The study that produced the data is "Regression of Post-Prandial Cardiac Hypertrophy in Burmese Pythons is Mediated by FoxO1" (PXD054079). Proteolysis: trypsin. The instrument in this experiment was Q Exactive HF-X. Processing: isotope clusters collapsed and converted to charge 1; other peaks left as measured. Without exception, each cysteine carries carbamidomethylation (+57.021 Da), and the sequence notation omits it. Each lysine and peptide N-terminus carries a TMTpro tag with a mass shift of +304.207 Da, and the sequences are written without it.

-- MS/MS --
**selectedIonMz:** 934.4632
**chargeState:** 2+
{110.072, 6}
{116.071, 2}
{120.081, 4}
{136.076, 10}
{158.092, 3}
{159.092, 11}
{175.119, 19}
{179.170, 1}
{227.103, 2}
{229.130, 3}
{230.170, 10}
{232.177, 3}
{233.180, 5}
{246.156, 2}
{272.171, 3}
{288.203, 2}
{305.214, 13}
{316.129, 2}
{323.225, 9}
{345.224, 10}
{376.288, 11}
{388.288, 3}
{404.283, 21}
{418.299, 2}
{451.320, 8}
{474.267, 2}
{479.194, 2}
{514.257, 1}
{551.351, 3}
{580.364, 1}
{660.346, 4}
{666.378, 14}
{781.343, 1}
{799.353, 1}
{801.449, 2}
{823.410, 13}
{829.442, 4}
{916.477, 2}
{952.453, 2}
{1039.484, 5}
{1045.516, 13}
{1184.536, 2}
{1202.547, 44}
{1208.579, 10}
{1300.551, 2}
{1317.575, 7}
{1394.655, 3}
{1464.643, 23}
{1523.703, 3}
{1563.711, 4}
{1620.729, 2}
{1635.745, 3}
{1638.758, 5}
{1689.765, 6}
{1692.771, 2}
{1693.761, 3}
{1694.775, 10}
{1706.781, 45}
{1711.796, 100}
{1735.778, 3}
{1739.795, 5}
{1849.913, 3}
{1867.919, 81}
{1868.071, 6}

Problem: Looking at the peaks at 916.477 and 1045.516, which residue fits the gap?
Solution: For a gap of 129.039, the match is glutamate (E), with residue mass 129.043.

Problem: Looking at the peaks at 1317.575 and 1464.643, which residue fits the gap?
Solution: The difference is 147.068, which corresponds to phenylalanine (F), residue mass 147.068.

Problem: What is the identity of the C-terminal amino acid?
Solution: R, that is, arginine.

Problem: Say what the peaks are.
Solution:
- 175.119: y_1 +R
- 246.156: y_2 +A
- 345.224: y_3 +V
- 474.267: y_4 +E
- 660.346: y_5 +W
- 823.410: y_6 +Y
- 952.453: y_7 +E
- 1039.484: y_8 +S
- 1202.547: y_9 +Y
- 1317.575: y_10 +D
- 1464.643: y_11 +F
- 404.283: b_1 +V
- 551.351: b_2 +F
- 666.378: b_3 +D
- 829.442: b_4 +Y
- 916.477: b_5 +S
- 1045.516: b_6 +E
- 1208.579: b_7 +Y
- 1394.655: b_8 +W
- 1523.703: b_9 +E
- 158.092: y_1-NH3
- 229.130: y_2-NH3
- 1184.536: y_9-H2O
- 1300.551: y_10-NH3
- 376.288: a_1
- 801.449: a_4
- 1867.919: precursor
- 316.129: internal-WE
- 479.194: internal-EYW
- 120.081: immonium F
- 136.076: immonium Y
- 159.092: immonium W
- 305.214: whole tag

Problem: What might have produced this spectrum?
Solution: VFDYSEYWEVAR (99%)

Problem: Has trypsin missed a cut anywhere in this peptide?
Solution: None.

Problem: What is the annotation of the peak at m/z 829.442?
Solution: The peak at m/z 829.442 comes from b_4, that is, the first 4 residues (VFDY), charge 1+.

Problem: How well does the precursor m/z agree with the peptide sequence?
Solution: theoretical_mz=934.4629; error=+0.3 ppm.